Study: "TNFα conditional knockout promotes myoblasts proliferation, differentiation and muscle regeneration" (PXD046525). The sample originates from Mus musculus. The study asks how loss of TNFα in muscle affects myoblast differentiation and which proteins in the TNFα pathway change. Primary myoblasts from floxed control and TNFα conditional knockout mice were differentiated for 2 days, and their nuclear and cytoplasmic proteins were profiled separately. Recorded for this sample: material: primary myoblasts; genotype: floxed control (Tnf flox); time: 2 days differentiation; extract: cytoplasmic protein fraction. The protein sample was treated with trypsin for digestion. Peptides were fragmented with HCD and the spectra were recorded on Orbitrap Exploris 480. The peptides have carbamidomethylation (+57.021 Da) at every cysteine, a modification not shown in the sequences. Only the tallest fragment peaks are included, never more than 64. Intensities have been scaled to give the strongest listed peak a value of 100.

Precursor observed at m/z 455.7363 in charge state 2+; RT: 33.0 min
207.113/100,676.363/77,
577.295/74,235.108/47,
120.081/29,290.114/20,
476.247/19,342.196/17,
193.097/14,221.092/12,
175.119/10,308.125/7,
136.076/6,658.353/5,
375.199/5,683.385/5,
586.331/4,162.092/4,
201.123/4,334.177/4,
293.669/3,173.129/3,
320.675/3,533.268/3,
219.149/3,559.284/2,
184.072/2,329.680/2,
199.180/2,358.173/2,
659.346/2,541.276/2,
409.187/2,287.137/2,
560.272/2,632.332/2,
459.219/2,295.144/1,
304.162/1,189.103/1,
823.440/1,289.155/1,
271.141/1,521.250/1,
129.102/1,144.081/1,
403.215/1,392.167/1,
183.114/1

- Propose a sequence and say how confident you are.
  SFVTTAER (99%)

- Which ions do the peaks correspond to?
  [(207.113, "a2"), (676.363, "y6"), (577.295, "y5"), (235.108, "b2"), (120.081, "immonium F"), (476.247, "y4"), (175.119, "y1"), (658.353, "y6-H2O"), (375.199, "y3"), (201.123, "int. VT"), (334.177, "b3"), (173.129, "int. VT-CO"), (559.284, "y5-H2O"), (329.680, "y6-H2O^2+"), (358.173, "y3-NH3"), (287.137, "y2-NH3"), (560.272, "y5-NH3"), (459.219, "y4-NH3"), (304.162, "y2"), (823.440, "y7"), (289.155, "y5^2+"), (403.215, "y7-H2O^2+"), (183.114, "int. VT-H2O")]

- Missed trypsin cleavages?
  The peptide contains none.

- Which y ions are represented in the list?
  y1, y2, y3, y4, y5, y6 and y7.

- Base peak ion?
  At m/z 207.113: a2, corresponding to the first 2 residues (SF), charge 1+, minus CO.

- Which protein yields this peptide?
  Actin, alpha skeletal muscle (Acta1, P68134), residues 201 to 208; the same sequence is also encoded elsewhere (other genes: 4).